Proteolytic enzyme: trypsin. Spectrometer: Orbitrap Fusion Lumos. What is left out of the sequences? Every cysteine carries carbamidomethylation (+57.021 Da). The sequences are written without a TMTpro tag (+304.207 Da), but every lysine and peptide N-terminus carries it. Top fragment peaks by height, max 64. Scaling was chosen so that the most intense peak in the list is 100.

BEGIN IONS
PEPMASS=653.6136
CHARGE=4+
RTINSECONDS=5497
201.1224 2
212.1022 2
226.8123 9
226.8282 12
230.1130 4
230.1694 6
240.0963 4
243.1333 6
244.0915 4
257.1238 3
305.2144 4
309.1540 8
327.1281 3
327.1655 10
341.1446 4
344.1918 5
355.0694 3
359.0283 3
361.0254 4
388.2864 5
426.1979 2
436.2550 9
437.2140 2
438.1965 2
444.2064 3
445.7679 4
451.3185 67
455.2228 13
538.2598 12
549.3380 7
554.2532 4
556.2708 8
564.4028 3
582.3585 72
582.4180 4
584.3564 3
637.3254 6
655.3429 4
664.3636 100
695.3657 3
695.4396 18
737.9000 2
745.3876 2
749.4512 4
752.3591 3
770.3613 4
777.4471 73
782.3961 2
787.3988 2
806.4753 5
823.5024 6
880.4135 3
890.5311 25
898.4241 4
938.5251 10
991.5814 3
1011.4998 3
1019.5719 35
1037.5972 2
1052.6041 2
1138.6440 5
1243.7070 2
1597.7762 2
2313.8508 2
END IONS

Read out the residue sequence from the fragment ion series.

The precursor has m/z 653.6136 and charge 4+, which gives a neutral mass of 2610.425 Da.

Reading the y ions from the C-terminus, with water plus a proton (19.018) as the start:
y1 451.3185: +432.3007 = K(+304.21)
y2 582.3585: +131.0400 = M
y3 695.4396: +113.0811 = L/I
y4 823.5024: +128.0628 = Q
y5 938.5251: +115.0227 = D
y6 1037.5972: +99.0721 = V
y7 1138.6440: +101.0468 = T
Gap from the last y ion to MH+: 1472.79 = unidentified residues

Start at 1.007 (a proton) and follow the b series from the N-terminus:
b1 436.2550: +435.2477 = M with the terminal +304.21
b2 549.3380: +113.0830 = L/I
b3 664.3636: +115.0256 = D
b4 777.4471: +113.0835 = L/I
b5 890.5311: +113.0840 = L/I
b6 1019.5719: +129.0408 = E

Between the cleavages of b 1019.5719 and y 1138.6440, by the precursor mass: 454.22 = unidentified residues

What the steps support is MLDLLE<gap 454.22>TVDQLMK; they leave the rest open. Leu and Ile weigh the same, so both are written L.

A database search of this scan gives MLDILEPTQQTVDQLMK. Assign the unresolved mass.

454.22 = PTQQ (calculated 454.218)
Whole peptide: calculated 2610.426 Da, measured 2610.425.

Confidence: almost certain
Ions assigned:
internal TV: 201.1224
internal TQ-H2O: 212.1022
internal TQ: 230.1130
internal LE: 243.1333
internal DQ: 244.0915
internal QQ: 257.1238
whole tag: 305.2144
internal PTQ-H2O: 309.1540
internal PTQ: 327.1655
b1: 436.2550
internal QTVD: 444.2064
y1: 451.3185
internal PTQQ: 455.2228
b2: 549.3380
internal PTQQT: 556.2708
y2: 582.3585
internal PTQQTV: 655.3429
b3: 664.3636
y3: 695.4396
a4: 749.4512
b4: 777.4471
y4-NH3: 806.4753
y4: 823.5024
b5: 890.5311
y5: 938.5251
a6: 991.5814
b6: 1019.5719
y6: 1037.5972
y7: 1138.6440